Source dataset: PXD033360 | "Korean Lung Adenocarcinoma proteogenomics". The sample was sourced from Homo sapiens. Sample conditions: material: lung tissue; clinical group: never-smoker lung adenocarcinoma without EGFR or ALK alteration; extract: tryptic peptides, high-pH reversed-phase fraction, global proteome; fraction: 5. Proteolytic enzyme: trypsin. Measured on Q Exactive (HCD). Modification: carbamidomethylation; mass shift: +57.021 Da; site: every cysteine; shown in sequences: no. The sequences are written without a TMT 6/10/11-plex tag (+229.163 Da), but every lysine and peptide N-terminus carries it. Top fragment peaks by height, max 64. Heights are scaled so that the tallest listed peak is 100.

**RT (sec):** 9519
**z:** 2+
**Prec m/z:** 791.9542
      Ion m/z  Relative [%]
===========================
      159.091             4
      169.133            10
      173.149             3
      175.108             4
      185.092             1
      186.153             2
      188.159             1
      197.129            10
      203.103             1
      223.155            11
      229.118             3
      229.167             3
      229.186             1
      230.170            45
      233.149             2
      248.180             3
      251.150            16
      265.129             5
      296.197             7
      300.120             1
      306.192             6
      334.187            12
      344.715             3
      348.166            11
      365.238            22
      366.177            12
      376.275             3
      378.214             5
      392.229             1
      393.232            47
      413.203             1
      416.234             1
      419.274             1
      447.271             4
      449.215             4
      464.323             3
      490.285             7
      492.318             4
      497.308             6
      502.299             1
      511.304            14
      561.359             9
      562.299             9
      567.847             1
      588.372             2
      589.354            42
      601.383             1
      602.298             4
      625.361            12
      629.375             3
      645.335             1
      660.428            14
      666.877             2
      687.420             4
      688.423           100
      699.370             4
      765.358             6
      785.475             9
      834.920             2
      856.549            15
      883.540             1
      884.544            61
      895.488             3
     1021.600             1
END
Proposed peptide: YPVVPVHLDTTI [firm, 99%]
Modified residues: only the fixed ones | Formula: C72[13C]4H120N15[15N]O20 | Share of listed intensity explained: 85% | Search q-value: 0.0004 | From protein: Eosinophil cationic protein (RNASE3, P12724) | Protein positions: 149-160 | Measured neutral mass: 1581.894 Da
Peak assignments: 169.13 -> internal PV-CO, 175.11 -> internal TT-CO, 185.09 -> internal TT-H2O, 197.13 -> internal PV, 203.10 -> internal TT, 223.16 -> internal HL-CO, 229.12 -> internal LD, 230.17 -> tag ion, 233.15 -> y2, 251.15 -> internal HL, 296.20 -> internal PVV, 334.19 -> internal PVH, 365.24 -> a1, 366.18 -> internal HLD, 393.23 -> b1, 447.27 -> internal PVHL, 490.29 -> b2, 492.32 -> internal PVVPV, 502.30 -> b7-H2O++, 511.30 -> b7++, 561.36 -> a3, 562.30 -> internal PVHLD, 567.85 -> b8++, 589.35 -> b3, 625.36 -> b9++, 629.38 -> internal PVVPVH, 660.43 -> a4, 666.88 -> b10-H2O++, 688.42 -> b4, 699.37 -> y6, 785.48 -> b5, 856.55 -> a6, 884.54 -> b6, 895.49 -> y8, 1021.60 -> b7